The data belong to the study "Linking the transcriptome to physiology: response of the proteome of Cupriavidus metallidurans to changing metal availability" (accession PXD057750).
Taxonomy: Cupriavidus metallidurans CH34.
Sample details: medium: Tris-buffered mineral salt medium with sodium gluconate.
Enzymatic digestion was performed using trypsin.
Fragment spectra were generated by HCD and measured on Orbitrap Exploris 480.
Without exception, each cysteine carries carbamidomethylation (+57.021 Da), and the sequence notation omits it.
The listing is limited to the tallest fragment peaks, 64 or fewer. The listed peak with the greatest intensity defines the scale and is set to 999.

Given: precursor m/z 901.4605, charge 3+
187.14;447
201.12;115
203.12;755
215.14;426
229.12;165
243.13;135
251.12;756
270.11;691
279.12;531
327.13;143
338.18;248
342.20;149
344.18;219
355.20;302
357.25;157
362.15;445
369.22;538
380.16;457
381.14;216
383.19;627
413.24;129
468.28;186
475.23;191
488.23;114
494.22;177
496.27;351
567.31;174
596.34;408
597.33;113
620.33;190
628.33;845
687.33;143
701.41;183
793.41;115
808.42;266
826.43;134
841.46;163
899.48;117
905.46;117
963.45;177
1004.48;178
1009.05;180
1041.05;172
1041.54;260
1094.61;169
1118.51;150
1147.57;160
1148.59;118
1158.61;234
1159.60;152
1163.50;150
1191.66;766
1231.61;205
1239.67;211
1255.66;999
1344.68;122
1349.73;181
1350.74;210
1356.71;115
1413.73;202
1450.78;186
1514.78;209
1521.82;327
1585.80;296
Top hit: FMTLEPGDLIATGTPPGVGM[Oxidation]GFKPPR
How sure: 0.99
Molecular formula: C122H192N30O35S2; Monoisotopic mass: 2701.3608 Da; Error: -0.4 ppm; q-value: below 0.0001; Protein match: Fumarylacetoacetate hydrolase family protein (Rmet_0020, Q1LSH0); Position in protein: 229-254; Taxon: Cupriavidus metallidurans; Observed mass: 2701.360 Da; Residues the ladder does not order: F1-M2, L4-E5, P6-L9, P16-V18, G19-M20, G21-K23, P24-R26
Interpreted peaks:
187.14;447 (?)
201.12;115 (?)
203.12;755 (?)
215.14;426 (?)
229.12;165 (?)
243.13;135 (?)
251.12;756 (a2)
270.11;691 (internal PGD)
279.12;531 (b2)
327.13;143 (?)
338.18;248 (?)
342.20;149 (internal DLI)
344.18;219 (internal TLE)
355.20;302 (?)
357.25;157 (?)
362.15;445 (b3-H2O)
369.22;538 (y3)
380.16;457 (b3)
381.14;216 (?)
383.19;627 (internal PGDL)
413.24;129 (internal DLIA)
468.28;186 (?)
475.23;191 (b4-H2O)
488.23;114 (?)
494.22;177 (?)
496.27;351 (internal PGDLI)
567.31;174 (internal PGDLIA)
596.34;408 (y12-CH4SO²⁺)
597.33;113 (?)
620.33;190 (?)
628.33;845 (y12²⁺)
687.33;143 (?)
701.41;183 (y6)
793.41;115 (y16²⁺)
808.42;266 (?)
826.43;134 (?)
841.46;163 (?)
899.48;117 (?)
905.46;117 (y8)
963.45;177 (?)
1004.48;178 (b9)
1009.05;180 (y21-CH4SO²⁺)
1041.05;172 (y21²⁺)
1041.54;260 (y21²⁺ 13C)
1094.61;169 (y11-CH4SO)
1118.51;150 (?)
1147.57;160 (?)
1148.59;118 (?)
1158.61;234 (y11)
1159.60;152 (?)
1163.50;150 (?)
1191.66;766 (y12-CH4SO)
1231.61;205 (?)
1239.67;211 (?)
1255.66;999 (y12)
1344.68;122 (?)
1349.73;181 (y14-CH4SO)
1350.74;210 (y14-CH4SO 13C)
1356.71;115 (y13)
1413.73;202 (y14)
1450.78;186 (y15-CH4SO)
1514.78;209 (y15)
1521.82;327 (y16-CH4SO)
1585.80;296 (y16)